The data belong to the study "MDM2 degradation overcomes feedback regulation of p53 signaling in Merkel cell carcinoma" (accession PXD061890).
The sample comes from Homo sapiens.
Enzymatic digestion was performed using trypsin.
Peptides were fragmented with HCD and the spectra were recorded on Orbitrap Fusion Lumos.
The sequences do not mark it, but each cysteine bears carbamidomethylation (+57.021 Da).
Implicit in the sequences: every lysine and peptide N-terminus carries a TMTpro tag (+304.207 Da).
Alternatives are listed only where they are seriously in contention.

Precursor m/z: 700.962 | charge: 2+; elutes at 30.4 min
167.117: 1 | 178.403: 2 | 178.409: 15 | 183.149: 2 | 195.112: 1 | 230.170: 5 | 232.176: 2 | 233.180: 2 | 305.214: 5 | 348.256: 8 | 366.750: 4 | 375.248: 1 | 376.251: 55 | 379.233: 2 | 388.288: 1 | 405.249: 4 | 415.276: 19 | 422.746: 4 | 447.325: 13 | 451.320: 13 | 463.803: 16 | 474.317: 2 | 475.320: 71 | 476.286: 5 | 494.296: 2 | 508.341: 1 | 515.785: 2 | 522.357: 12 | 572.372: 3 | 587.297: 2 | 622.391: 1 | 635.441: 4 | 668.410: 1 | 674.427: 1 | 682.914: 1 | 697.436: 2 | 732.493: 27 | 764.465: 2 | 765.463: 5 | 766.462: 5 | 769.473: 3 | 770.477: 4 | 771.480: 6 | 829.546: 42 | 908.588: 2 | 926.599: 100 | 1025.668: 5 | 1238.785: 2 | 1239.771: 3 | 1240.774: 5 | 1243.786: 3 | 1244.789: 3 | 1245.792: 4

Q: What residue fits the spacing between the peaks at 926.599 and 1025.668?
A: For a gap of 99.069, the match is valine (V), with residue mass 99.068.

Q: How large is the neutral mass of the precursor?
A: First m/z − 1.00728, then × 2: 1399.909 Da.

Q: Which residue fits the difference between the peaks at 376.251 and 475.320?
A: Gap: 99.069 | Match: valine (V) | Residue mass: 99.068

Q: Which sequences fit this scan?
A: AVPPPLAK (confidence 99%)

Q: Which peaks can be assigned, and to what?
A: 167.117 (PP-CO internal), 195.112 (PP internal), 305.214 (intact tag), 348.256 (a1), 366.750 (y4²⁺), 376.251 (b1), 379.233 (PPLA internal), 405.249 (PPPL internal), 415.276 (y5²⁺), 447.325 (a2), 451.320 (y1), 463.803 (y6²⁺), 475.320 (b2), 476.286 (PPPLA internal), 522.357 (y2), 572.372 (b3), 635.441 (y3), 732.493 (y4), 829.546 (y5), 926.599 (y6), 1025.668 (y7)

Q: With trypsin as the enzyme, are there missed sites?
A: None.

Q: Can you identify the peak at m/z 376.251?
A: The identity of the m/z 376.251 peak is b1: the first residue (A), charge 1+.

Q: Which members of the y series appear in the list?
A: y1, y2, y3, y4, y5, y6 and y7.

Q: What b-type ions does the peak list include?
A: b1, b2 and b3.